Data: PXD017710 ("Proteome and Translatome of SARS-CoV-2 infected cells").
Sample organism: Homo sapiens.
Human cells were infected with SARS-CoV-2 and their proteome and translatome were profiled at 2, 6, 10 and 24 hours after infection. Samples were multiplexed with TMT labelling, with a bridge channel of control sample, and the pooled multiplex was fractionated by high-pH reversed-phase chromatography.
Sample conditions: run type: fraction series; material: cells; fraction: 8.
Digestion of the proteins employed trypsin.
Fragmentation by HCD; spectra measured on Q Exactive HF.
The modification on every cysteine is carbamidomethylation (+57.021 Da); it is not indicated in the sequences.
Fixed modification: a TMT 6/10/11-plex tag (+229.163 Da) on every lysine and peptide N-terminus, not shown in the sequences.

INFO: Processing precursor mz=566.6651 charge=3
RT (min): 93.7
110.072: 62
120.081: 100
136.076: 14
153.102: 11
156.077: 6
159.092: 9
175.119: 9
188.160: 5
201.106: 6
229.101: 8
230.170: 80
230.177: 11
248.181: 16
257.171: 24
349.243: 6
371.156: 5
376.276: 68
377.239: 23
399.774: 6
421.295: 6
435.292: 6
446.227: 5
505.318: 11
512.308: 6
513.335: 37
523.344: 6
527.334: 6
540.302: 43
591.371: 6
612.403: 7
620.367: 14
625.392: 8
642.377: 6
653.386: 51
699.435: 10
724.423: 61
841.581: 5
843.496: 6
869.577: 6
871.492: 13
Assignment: FYLAFQSVHK
Confidence in the match: 0.99
Molecular formula: C77[13C]8H126N16[15N]2O18
Calculated mass: 1696.9707 Da
Precursor error: +1.7 ppm
Intensity explained: 79%
Source protein: WASH complex subunit 5 (WASHC5, Q12768)
Marked peaks:
110.072: 62 = imm H
120.081: 100 = imm F
136.076: 14 = imm Y
153.102: 11 = unknown
156.077: 6 = unknown
159.092: 9 = unknown
175.119: 9 = unknown
188.160: 5 = unknown
201.106: 6 = unknown
229.101: 8 = unknown
230.170: 80 = cleaved tag
230.177: 11 = unknown
248.181: 16 = unknown
257.171: 24 = y2^2+
349.243: 6 = a1
371.156: 5 = unknown
376.276: 68 = y1
377.239: 23 = b1
399.774: 6 = unknown
421.295: 6 = unknown
435.292: 6 = unknown
446.227: 5 = unknown
505.318: 11 = unknown
512.308: 6 = a2
513.335: 37 = y2
523.344: 6 = unknown
527.334: 6 = unknown
540.302: 43 = b2
591.371: 6 = unknown
612.403: 7 = y3
620.367: 14 = unknown
625.392: 8 = a3
642.377: 6 = unknown
653.386: 51 = b3
699.435: 10 = y4
724.423: 61 = b4
841.581: 5 = unknown
843.496: 6 = a5
869.577: 6 = unknown
871.492: 13 = b5